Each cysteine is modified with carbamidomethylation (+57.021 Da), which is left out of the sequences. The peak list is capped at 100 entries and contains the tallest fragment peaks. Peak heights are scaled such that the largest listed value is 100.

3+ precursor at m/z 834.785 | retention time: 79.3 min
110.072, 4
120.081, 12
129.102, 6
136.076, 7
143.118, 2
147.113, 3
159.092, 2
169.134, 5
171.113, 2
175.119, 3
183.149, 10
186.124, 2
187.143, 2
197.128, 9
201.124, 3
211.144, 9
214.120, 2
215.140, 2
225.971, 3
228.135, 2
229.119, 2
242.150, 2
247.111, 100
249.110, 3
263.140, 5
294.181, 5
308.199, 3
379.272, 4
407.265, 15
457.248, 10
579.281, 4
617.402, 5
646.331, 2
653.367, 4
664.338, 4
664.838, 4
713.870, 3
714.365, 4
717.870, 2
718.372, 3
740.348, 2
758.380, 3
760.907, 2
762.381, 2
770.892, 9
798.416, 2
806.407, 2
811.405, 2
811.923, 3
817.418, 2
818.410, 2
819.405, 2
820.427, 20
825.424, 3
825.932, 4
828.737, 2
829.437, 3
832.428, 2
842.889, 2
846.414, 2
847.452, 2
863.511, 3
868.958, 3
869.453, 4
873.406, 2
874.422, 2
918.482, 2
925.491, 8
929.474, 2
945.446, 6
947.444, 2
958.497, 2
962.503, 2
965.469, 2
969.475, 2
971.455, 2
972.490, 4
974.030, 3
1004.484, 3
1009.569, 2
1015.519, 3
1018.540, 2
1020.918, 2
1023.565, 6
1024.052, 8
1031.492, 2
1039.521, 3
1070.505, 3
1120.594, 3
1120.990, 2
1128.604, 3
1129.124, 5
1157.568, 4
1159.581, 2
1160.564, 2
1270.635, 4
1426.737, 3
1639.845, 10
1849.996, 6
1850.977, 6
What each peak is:
- 247.111: y2 +PM
- 457.248: y4 +PL
- 653.367: y6 +PV
- 863.511: y8 +PI
- 758.380: b6
- 873.406: b7 +D
- 972.490: b8 +V
- 1157.568: b10 +GQ
- 579.281: b10(2+)
- 1270.635: b11 +I
- 664.338: b12(2+) +G
- 1426.737: b13 +V
- 713.870: b13(2+)
- 770.892: b14(2+) +N
- 1639.845: b15 +V
- 820.427: b15(2+)
- 868.958: b16(2+) +P
- 1849.996: b17 +I
- 925.491: b17(2+)
- 974.030: b18(2+) +P
- 1023.565: b19(2+) +V
- 1128.604: b21(2+) +PL
- 762.381: b14-NH3(2+)
- 811.405: b15-H2O(2+)
- 811.923: b15-NH3(2+)
- 143.118: IG-CO internal
- 169.134: VP-CO internal
- 171.113: IG internal
- 183.149: PI-CO internal
- 186.124: VN-CO internal
- 197.128: VP internal
- 201.124: EV-CO internal
- 211.144: PI internal
- 214.120: VN internal
- 229.119: EV internal
- 242.150: QI internal
- 294.181: PVP internal
- 308.199: PIP internal
- 407.265: VPIP internal
- 617.402: PIPVPL internal
- 110.072: imm(H)
- 136.076: imm(Y)
- 664.838: b12(2+) iso1
- 714.365: b13(2+) iso1
- 869.453: b16(2+) iso1
Top hit: KYTHEVDVGQIGVNVPIPVPLPM
Est. probability: 0.99
Mods: none
Explained intensity: 67%
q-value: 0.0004
Specificity: one end was not made by the enzyme
Order not shown by the fragments: K1-V6, G9-Q10, P20-L21, P22-M23

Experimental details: Source species: Scophthalmus maximus. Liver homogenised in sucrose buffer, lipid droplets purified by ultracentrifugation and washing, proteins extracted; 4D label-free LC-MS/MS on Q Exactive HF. Experimental condition: material: liver lipid droplets; time: 48 hours post-injection; treatment: PBS injection (control). Digestion of the proteins employed trypsin. Measured on Q Exactive HF (HCD).